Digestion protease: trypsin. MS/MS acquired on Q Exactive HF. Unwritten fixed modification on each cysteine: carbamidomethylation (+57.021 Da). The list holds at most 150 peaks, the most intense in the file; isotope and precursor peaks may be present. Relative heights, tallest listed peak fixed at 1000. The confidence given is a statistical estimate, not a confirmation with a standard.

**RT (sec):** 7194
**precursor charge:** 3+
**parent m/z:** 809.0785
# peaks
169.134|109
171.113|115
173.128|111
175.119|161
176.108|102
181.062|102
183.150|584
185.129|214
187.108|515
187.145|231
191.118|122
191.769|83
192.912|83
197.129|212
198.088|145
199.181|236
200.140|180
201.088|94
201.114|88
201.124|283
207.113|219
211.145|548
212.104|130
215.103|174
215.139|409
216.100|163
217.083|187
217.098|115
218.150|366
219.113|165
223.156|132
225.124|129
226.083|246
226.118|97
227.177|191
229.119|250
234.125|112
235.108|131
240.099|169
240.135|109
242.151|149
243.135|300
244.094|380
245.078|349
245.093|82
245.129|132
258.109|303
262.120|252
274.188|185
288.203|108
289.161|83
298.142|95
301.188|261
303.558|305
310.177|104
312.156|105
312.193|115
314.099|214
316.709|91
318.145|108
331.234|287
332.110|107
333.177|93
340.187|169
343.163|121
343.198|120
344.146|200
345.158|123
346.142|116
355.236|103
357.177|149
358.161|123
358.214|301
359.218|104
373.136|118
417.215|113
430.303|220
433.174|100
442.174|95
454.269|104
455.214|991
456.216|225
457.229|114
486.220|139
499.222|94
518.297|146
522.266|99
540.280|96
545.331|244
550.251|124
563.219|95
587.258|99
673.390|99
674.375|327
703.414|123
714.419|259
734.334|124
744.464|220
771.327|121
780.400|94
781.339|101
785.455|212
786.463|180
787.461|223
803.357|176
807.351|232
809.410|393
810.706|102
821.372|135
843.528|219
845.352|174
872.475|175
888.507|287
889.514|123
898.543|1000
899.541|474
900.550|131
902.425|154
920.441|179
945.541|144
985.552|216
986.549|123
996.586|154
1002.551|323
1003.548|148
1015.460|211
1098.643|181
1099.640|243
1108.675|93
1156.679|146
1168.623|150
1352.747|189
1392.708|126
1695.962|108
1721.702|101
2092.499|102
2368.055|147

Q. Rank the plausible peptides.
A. VSFTDEQLIENFNTLQ[+0.9840]DVLAK (0.99)

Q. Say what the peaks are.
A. b2 = 187.11, y2-H2O = 200.14, y2-NH3 = 201.12, y2 = 218.15, y3 = 331.23, b4-H2O = 417.22, y4 = 430.30, y5 = 545.33, b5 = 550.25, y6 = 674.38, y7 = 787.46, b7 = 807.35, y8 = 888.51, y8 13C = 889.51, b8-H2O = 902.43, b8 = 920.44, y9 = 1002.55, y9 13C = 1003.55, y12 = 1392.71

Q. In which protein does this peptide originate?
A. Large ribosomal subunit protein uL1 (rplA, P66091), residues 178 to 198.

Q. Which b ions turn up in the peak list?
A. b2, b5, b7 and b8.